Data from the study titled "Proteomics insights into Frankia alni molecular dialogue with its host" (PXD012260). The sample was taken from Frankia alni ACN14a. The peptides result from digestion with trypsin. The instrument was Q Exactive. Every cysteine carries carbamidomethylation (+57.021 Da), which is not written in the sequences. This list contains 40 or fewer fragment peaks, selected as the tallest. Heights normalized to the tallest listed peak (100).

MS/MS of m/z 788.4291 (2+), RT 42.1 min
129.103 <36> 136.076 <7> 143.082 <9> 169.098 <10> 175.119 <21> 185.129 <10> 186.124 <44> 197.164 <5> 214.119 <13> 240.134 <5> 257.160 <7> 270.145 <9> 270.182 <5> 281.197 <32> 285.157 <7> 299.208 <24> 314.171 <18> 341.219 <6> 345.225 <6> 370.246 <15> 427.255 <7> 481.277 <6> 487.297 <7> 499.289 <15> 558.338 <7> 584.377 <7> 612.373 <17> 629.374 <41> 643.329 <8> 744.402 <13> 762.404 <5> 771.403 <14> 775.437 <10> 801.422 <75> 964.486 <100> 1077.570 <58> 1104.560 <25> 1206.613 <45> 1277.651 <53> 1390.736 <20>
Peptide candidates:
- GKLAELYGDAAAAGIR (99%)
Formula: C69H114N20O22
Precursor mass error: +1.3 ppm
Share of listed intensity explained: 85%
Backbone bonds with an ion: 12 of 15
Source protein: Triosephosphate isomerase (tpiA, Q0RH07)
Organism: Frankia alni
Order taken from the database: G1-K2, G14-I15
Peaks accounted for:
129.103 <36>[?] 136.076 <7>[immonium Y] 143.082 <9>[internal AA] 169.098 <10>[b2-NH3] 175.119 <21>[y1] 185.129 <10>[internal LA] 186.124 <44>[b2] 197.164 <5>[?] 214.119 <13>[internal AAA] 240.134 <5>[?] 257.160 <7>[?] 270.145 <9>[?] 270.182 <5>[?] 281.197 <32>[b3-H2O] 285.157 <7>[internal AAAA] 299.208 <24>[b3] 314.171 <18>[internal LAE] 341.219 <6>[?] 345.225 <6>[y3] 370.246 <15>[b4] 427.255 <7>[internal LAEL] 481.277 <6>[b5-H2O] 487.297 <7>[y5] 499.289 <15>[b5] 558.338 <7>[y6] 584.377 <7>[a6] 612.373 <17>[b6] 629.374 <41>[y7] 643.329 <8>[?] 744.402 <13>[y8] 762.404 <5>[?] 771.403 <14>[?] 775.437 <10>[b7] 801.422 <75>[y9] 964.486 <100>[y10] 1077.570 <58>[y11] 1104.560 <25>[?] 1206.613 <45>[y12] 1277.651 <53>[y13] 1390.736 <20>[y14]